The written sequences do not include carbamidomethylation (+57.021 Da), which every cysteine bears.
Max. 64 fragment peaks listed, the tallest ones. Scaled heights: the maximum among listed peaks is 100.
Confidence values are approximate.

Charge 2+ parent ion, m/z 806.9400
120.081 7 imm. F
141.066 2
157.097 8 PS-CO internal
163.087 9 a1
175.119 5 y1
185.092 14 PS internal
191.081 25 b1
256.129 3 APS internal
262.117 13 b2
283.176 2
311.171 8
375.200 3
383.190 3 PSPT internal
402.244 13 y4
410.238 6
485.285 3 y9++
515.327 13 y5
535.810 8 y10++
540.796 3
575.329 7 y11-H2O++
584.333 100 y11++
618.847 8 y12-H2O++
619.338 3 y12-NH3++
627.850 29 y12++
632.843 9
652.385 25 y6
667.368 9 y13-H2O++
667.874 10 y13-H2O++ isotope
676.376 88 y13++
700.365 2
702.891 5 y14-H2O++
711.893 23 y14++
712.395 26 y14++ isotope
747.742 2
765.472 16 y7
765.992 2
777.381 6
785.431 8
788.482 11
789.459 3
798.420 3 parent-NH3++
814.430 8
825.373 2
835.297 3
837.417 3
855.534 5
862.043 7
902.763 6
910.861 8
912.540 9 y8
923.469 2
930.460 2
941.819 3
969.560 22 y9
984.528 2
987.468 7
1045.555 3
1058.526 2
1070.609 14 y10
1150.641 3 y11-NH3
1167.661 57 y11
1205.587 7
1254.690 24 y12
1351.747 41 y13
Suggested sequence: (carb)-FAPSPTGFLHLGGLR [high, 90%]
PTMs: carbamylation on the N-terminus
Chemical formula: C75H113N21O19
Calculated mass: 1611.8522 Da
Mass error: +8.2 ppm
Intensity explained: 82%
Cleavages seen: 12 of 14
Protein: Nondiscriminating glutamyl-tRNA synthetase EARS2, mitochondrial (EARS2, Q5JPH6)
Position in protein: 41-55
Species: Homo sapiens

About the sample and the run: Sample species: Homo sapiens. Conditions of this sample: run type: fraction series; strain: HEK293; material: cells; fraction: 21. The digestion used trypsin. The spectra were recorded with HCD fragmentation.